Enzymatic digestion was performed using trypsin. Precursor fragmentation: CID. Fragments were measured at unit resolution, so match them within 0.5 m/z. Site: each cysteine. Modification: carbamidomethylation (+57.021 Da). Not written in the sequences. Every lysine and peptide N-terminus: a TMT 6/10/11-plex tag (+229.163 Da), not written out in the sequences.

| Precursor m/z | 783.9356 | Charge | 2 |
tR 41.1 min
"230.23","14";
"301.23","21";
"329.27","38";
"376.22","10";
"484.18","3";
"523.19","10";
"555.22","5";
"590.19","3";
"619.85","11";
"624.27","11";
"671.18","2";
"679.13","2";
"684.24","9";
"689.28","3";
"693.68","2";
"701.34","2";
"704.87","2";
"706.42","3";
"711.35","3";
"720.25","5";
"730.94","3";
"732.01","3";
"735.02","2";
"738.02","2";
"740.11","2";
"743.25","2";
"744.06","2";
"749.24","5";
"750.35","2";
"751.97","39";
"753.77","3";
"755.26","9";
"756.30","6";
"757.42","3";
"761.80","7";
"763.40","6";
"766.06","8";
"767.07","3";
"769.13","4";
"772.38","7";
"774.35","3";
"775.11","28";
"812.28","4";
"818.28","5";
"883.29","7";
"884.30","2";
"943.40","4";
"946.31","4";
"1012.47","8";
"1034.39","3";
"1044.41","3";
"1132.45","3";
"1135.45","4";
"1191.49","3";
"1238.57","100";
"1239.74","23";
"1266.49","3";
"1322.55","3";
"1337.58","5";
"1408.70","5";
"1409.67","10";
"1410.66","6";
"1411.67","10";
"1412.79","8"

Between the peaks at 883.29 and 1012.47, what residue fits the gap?
The step is 129.18; glutamate (E) has residue mass 129.04 and matches it.

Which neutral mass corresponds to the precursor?
The value is 1565.857 Da, the product of (m/z − 1.00728) and 2.

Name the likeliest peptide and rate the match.
- VPEEQMTFK | 99%

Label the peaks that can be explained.
376.22 is y1 | 523.19 is y2 | 624.27 is y3 | 755.26 is y4 | 883.29 is y5 | 1012.47 is y6 | 1238.57 is y8 | 619.85 is y8++ | 329.27 is b1 | 555.22 is b3 | 684.24 is b4 | 812.28 is b5 | 943.40 is b6 | 1044.41 is b7 | 1191.49 is b8 | 301.23 is a1 | 775.11 is p-H2O++ | 884.30 is y5 13C | 1239.74 is y8 13C

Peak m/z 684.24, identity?
At m/z 684.24: b4, corresponding to the first 4 residues (VPEE), charge 1+.

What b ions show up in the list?
b1, b3, b4, b5, b6, b7 and b8.

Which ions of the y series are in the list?
y1, y2, y3, y4, y5, y6 and y8.